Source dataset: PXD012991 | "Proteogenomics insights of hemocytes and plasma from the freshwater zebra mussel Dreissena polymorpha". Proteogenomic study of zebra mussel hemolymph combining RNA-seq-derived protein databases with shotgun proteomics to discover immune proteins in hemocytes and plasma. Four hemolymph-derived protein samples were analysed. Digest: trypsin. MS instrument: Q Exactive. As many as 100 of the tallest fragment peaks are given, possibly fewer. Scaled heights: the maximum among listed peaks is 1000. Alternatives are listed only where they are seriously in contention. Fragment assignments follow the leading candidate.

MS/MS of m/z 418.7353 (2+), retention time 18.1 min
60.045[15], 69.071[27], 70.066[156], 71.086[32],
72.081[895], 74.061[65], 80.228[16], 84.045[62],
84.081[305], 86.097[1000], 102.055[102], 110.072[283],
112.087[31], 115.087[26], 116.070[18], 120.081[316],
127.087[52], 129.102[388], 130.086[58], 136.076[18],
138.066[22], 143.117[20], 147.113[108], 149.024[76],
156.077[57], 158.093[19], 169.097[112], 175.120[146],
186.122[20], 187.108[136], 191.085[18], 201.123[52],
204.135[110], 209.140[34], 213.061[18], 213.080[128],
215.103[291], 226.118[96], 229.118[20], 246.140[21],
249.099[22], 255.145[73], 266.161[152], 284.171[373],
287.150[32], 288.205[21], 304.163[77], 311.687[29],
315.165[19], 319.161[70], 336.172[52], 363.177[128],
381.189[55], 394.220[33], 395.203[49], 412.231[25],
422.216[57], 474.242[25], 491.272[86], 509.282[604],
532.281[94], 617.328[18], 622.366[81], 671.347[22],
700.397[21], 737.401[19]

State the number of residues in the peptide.
7 residues long.

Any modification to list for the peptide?
None.

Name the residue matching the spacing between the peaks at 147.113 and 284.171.
It works out to 137.058, which fits histidine (H) (residue mass 137.059).

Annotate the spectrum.
70.066 is immonium P; 72.081 is immonium V; 84.045 is immonium Q-17; 84.081 is immonium K-17; 86.097 is immonium L/I; 110.072 is immonium H; 129.102 is y1-18; 130.086 is y1-17; 147.113 is y1; 187.108 is a2; 201.123 is int DI-28; 215.103 is b2; 226.118 is int PQ; 229.118 is int DI; 255.145 is y4^2; 266.161 is y2-18; 284.171 is y2; 311.687 is y5^2; 363.177 is int PQH; 394.220 is y3-18; 395.203 is y3-17; 412.231 is y3; 491.272 is y4-18; 509.282 is y4; 622.366 is y5; 737.401 is y6

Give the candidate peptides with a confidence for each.
VDIPQHK (confident, 99%)

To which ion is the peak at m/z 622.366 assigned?
m/z 622.366 corresponds to y5, i.e. the last 5 residues (IPQHK), charge 1+.